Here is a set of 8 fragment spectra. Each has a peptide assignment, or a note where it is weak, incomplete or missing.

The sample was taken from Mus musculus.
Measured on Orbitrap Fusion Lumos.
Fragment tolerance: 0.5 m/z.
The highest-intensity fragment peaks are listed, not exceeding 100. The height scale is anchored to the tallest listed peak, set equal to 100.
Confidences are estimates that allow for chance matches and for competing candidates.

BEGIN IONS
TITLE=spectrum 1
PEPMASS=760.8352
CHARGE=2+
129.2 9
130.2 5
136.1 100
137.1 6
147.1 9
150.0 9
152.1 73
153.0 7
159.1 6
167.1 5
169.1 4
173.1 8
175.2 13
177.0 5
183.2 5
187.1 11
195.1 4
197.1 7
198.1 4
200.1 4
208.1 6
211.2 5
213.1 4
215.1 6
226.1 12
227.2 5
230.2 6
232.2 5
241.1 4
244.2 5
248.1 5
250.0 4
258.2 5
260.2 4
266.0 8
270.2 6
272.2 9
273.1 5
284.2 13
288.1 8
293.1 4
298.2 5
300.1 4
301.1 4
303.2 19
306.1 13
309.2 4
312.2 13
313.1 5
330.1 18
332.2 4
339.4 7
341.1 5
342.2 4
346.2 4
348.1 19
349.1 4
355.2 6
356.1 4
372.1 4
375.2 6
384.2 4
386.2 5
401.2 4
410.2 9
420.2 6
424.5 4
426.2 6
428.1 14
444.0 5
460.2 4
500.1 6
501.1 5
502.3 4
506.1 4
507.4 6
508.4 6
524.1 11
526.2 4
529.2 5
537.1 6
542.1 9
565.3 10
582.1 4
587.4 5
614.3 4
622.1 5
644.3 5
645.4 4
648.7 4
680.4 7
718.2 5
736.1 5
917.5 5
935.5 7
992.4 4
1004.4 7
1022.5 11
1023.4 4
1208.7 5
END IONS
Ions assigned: none
Call: none found

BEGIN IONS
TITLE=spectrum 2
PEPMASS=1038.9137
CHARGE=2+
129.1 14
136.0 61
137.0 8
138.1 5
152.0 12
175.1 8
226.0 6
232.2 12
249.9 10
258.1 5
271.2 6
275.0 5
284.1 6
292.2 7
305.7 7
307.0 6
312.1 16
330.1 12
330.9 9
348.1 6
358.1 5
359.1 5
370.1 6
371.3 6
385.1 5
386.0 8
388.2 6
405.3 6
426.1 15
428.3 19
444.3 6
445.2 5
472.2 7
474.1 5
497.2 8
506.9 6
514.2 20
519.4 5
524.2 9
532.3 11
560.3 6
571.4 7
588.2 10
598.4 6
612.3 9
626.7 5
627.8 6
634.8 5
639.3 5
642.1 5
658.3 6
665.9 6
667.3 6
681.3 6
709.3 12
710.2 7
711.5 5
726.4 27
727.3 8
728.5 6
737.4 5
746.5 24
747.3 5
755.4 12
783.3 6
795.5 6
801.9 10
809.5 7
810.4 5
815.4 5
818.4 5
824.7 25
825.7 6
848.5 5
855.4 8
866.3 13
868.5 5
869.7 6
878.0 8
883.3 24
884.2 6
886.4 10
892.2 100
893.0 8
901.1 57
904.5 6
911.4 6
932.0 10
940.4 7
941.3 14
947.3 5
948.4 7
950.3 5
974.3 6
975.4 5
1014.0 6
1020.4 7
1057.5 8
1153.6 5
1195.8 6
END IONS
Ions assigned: y7-H3PO4 (726.4); y5-H3PO4 (514.2); y4-NH3 (428.3); y6-H2O (709.3); y2 (232.2); b5-H3PO4 (588.2); y5 (612.3); y1 (175.1); b2 (292.2); y6-H2O isotope (710.2); y3-NH3 (371.3); a5 (658.3); b6 (815.4); b2-NH3 (275.0); b7-H3PO4 (818.4)
Call: YKNS[+79.9663]LETVGT[+79.9663]PDS[+79.9663]GRGR
Estimated probability: 80%
Next best: YKNSLET[+79.9663]VGT[+79.9663]PDS[+79.9663]GRGR - 15%

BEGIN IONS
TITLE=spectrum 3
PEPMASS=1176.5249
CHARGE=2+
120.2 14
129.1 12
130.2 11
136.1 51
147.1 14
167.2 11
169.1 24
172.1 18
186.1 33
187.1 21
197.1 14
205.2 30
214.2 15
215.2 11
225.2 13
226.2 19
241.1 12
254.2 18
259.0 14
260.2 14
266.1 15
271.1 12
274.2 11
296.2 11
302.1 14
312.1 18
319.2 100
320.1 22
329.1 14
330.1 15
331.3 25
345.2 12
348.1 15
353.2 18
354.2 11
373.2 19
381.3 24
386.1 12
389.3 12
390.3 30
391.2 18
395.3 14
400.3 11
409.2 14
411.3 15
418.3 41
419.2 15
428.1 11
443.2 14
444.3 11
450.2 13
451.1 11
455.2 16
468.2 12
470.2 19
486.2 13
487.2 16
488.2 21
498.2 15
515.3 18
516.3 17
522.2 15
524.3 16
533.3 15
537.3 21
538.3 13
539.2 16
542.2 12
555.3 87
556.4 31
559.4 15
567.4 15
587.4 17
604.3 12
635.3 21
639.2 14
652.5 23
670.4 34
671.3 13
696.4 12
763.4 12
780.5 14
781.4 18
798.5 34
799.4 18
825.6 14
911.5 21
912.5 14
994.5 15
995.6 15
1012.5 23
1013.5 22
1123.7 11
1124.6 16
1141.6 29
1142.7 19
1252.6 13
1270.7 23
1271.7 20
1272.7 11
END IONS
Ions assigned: b3 (319.2); y5 (555.3); y4 (418.3); y7 (798.5); y6 (670.4); y5 isotope (556.4); b2 (205.2); a4 (390.3); y10 (1141.6); y3 (331.3); y9 (1012.5); y11 (1270.7); y5-H2O (537.3); y8 (911.5); y11 isotope (1271.7); y10 isotope (1142.7); y7-NH3 (781.4); y7 isotope (799.4); b5-H2O (515.3); y10-NH3 (1124.6); y4 isotope (419.2); y9-NH3 (995.6); y9-H2O (994.5); b5 (533.3); y7-H2O (780.5); b3-NH3 (302.1); y1 (147.1); y8 isotope (912.5); y2 (260.2); y11-H2O (1252.6); y6 isotope (671.3); b6 (604.3); y4-H2O or b4-H2O (400.3)
Call: FGNVDADS[+79.9663]PVEETIQDHSALK
Estimated probability: 99%
Next best: nothing close
Monoisotopic mass: 2351.0319 Da
Error: +1.4 ppm
Order taken from the database: F1-G2, V4-D5, D7-V10

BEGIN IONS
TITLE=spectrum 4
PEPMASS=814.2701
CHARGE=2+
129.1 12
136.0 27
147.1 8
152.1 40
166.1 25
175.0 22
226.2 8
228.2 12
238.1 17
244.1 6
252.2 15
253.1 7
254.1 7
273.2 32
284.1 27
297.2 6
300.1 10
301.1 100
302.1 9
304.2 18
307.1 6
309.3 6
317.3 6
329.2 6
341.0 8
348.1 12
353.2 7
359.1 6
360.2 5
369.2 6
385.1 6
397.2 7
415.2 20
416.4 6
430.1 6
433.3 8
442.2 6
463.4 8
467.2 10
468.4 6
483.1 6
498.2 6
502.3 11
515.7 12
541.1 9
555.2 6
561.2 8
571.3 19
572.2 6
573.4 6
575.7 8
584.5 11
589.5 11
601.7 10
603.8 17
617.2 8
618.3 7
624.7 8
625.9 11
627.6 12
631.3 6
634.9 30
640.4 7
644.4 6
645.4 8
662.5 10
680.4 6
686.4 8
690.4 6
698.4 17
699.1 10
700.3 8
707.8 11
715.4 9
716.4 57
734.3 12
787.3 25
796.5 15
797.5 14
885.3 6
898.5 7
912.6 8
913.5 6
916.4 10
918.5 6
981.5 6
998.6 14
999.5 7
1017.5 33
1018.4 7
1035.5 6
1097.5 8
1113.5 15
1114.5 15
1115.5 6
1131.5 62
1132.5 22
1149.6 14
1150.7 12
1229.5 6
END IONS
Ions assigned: b2 (301.1); a2 (273.2); y1 (175.0); b3 (415.2); y2 (304.2); y4-H3PO4 (502.3); b9-H3PO4 (1097.5); y3 (433.3); b5 (645.4); a5 (617.2); b3-H2O (397.2); b4-H2O (498.2); y10-H3PO4 (1229.5); y7-H3PO4 (885.3); b3 isotope (416.4)
Call: YHNTES[+79.9663]ESS[+79.9663]EER
Estimated probability: 50%
Next best: YHNTESES[+79.9663]S[+79.9663]EER - 20%; YHNTES[+79.9663]ES[+79.9663]SEER - 20%; YHNT[+79.9663]ESESS[+79.9663]EER - 5%

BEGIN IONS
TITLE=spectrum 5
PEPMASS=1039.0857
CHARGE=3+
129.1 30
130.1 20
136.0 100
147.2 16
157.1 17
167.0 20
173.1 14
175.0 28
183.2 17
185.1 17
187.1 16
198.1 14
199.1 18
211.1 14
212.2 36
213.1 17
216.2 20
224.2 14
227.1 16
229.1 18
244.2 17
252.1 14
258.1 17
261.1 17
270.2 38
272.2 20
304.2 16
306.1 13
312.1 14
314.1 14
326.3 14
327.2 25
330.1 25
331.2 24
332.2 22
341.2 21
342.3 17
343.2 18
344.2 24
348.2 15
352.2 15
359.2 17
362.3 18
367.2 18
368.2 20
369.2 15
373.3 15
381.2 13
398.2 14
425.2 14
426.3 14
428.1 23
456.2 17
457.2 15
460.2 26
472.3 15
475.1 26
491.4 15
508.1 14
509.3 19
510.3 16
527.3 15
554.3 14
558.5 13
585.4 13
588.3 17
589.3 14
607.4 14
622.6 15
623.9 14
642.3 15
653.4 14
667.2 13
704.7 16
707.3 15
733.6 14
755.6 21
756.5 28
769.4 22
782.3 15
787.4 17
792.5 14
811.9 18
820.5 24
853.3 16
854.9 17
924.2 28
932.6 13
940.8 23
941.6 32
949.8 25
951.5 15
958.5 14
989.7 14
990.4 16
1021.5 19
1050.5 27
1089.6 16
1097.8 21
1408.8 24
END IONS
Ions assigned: y16²⁺ (941.6); b2 (129.1); y9 (1050.5); b4-H3PO4 (327.2); y7 (820.5); y12 (1408.8); y3 (362.3); y1 (147.2); b6-H3PO4 (527.3); y4 (491.4); b5-H3PO4 (398.2); b4 (425.2)
Call: GAES[+79.9663]AES[+79.9663]ADAAIMNNDPNFTETIDESKK
Estimated probability: 98%
Next best: nothing close
Monoisotopic mass: 3114.2414 Da
Error: -2.0 ppm
Order taken from the database: G1-A2, E3-S4, A5-I12, M13-D16, P17-F19, T20-E21, T22-D24, S26-K27

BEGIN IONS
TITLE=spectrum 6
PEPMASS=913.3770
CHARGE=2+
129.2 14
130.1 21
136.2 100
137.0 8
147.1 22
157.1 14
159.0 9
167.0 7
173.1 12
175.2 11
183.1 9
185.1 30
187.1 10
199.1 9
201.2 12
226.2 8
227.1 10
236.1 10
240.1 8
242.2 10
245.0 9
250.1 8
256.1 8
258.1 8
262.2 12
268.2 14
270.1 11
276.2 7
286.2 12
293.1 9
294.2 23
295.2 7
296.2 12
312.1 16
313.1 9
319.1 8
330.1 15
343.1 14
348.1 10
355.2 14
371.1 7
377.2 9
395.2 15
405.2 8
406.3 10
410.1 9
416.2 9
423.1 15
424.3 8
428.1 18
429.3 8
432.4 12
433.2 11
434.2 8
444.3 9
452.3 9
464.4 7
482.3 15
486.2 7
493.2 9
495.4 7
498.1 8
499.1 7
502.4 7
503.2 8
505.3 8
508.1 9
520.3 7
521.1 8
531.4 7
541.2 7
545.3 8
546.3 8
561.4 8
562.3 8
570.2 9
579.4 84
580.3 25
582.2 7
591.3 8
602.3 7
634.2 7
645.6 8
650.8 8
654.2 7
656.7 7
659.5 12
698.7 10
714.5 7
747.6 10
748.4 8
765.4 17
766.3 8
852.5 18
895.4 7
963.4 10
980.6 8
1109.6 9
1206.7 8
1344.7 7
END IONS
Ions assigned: y5 (579.4); b2 (185.1); y5 isotope (580.3); y2 (294.2); y1 (147.1); y7 (852.5); y6 (765.4); y3 (395.2); y4 (482.3); a2 (157.1); y1-H2O (129.2); b4-H3PO4 (355.2); b3-H2O (268.2); b3 (286.2); b9-H3PO4 or y8-NH3 (963.4); imm. W (159.0); y9 (1109.6); y3-H2O (377.2); y10 (1206.7); y8 (980.6); a3 (258.1); y6 isotope (766.3); b2-H2O (167.0); y4-H2O (464.4); y2-H2O (276.2)
Call: LATS[+79.9663]S[+79.9663]PEQSWPSTFK
Estimated probability: 75%
Next best: LAT[+79.9663]SS[+79.9663]PEQSWPSTFK - 25%

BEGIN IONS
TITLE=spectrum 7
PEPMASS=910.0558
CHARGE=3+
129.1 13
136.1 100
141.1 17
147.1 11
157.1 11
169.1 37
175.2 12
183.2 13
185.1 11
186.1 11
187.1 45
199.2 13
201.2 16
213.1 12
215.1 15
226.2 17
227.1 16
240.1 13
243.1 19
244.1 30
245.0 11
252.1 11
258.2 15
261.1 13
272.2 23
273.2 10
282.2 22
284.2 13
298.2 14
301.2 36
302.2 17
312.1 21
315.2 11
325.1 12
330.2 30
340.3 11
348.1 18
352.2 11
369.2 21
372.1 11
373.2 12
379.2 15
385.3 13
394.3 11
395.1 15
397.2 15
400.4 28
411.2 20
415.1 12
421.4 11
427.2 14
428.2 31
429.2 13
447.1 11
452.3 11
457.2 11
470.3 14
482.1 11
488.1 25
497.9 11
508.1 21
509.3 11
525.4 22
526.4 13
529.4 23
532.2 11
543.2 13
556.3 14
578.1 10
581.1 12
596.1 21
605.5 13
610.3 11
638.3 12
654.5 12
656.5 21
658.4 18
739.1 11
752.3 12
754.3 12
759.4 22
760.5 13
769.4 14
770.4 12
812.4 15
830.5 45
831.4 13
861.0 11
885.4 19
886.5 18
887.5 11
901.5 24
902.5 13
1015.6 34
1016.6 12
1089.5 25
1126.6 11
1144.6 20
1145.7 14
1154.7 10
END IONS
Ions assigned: y8 (830.5); y3 (301.2); y10 (1015.6); y2 (244.1); y4 (400.4); y9 (901.5); y5 (529.4); y7 (759.4); y11 (1144.6); y6 (658.4); y2-H2O (226.2); y11 isotope (1145.7); y1-H2O (129.1); y8 isotope (831.4); b5-H3PO4 (543.2); y7 isotope (760.5); y9 isotope (902.5); y3-NH3 (284.2); b6-H2O (752.3); y10 isotope (1016.6); y11-H2O (1126.6); y1 (147.1)
Call: EDS[+79.9663]TQEDVTSMPALENAATEEVGPK
Estimated probability: 45%
Next best: EDST[+79.9663]QEDVTSMPALENAATEEVGPK - 35%; EDSTQEDVTS[+79.9663]MPALENAATEEVGPK - 15%

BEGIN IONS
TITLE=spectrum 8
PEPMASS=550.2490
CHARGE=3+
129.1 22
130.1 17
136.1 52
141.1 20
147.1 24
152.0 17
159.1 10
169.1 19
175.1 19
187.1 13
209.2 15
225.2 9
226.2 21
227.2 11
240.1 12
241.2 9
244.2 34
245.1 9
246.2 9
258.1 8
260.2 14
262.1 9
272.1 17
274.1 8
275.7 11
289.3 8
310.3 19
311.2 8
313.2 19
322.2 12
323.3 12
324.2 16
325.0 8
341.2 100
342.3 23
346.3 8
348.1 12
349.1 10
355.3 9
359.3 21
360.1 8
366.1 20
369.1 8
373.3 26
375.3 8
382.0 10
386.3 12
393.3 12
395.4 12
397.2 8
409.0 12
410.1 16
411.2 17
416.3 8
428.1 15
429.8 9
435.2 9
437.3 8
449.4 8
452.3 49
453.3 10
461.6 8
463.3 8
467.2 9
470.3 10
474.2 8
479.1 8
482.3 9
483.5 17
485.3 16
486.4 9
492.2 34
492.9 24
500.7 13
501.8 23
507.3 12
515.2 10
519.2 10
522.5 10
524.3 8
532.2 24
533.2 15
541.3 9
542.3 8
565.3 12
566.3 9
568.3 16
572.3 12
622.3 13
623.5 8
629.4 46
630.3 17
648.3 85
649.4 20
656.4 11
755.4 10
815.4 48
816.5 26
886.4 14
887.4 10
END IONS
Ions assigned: y3 (341.2); b6-H2O (648.3); y9 (815.4); y7 (629.4); y2 or b2 (244.2); y11²⁺ (492.2); y9 isotope (816.5); y1 (147.1); y1-H2O (129.1); b2-H2O or y2-H2O (226.2); b6-H2O isotope (649.4); b3-H3PO4 (313.2); y7 isotope (630.3); b3 (411.2); b6-H3PO4 (568.3); y3-NH3 (324.2); y5 (485.3); y10 (886.4); b5 (565.3); y3-H2O (323.3); y6 (572.3); b9-H2O²⁺ (437.3); b9-H3PO4²⁺ (397.2)
Call: SRS[+79.9663]PGTPAGEGSGSPPK
Estimated probability: 95%
Next best: nothing close
Monoisotopic mass: 1647.7254 Da
Error: -0.1 ppm
Order taken from the database: S1-S3, P4-G5, G9-E10, G13-S14